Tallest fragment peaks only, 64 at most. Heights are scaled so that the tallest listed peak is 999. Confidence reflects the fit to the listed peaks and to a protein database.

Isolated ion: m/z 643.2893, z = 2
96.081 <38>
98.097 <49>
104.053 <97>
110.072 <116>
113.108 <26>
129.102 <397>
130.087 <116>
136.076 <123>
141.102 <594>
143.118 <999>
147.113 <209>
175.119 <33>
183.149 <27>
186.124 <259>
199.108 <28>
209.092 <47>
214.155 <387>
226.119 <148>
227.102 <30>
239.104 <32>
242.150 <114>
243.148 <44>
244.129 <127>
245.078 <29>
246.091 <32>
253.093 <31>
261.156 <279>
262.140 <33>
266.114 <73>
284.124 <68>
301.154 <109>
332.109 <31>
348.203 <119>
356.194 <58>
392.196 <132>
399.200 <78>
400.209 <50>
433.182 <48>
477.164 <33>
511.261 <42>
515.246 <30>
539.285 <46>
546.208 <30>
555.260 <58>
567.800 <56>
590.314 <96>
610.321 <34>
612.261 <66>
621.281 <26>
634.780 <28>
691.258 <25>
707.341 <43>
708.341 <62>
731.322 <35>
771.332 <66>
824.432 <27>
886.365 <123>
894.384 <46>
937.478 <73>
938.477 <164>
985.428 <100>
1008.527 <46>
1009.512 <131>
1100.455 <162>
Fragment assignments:
147.113  y1+
261.156  y2+
771.332  y6+
886.365  y7+
985.428  y8+
1100.455  y9+
186.124  b1+
301.154  b2+
515.246  b4+
129.102  y1-H2O+
130.087  y1-NH3+
244.129  y2-NH3+
284.124  b2-NH3+
634.780  prec-NH3++
104.053  imm. M
136.076  imm. Y
Peptide candidates:
1) [Carbamidomethyl]-KDVDEAYM[Oxidation]NK 90%
Modified residues: carbamidomethylation on the N-terminus and oxidation on M8; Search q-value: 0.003; Neutral mass: 1284.564 Da

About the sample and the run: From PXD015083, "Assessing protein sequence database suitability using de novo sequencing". Conditions of this sample: organism: Leucoraja erinacea (little skate); material: ampullae of Lorenzini hydrogel; extract: tryptic digest, MCX solid phase extraction. Digestion protease: trypsin. Peptide fragmentation: HCD.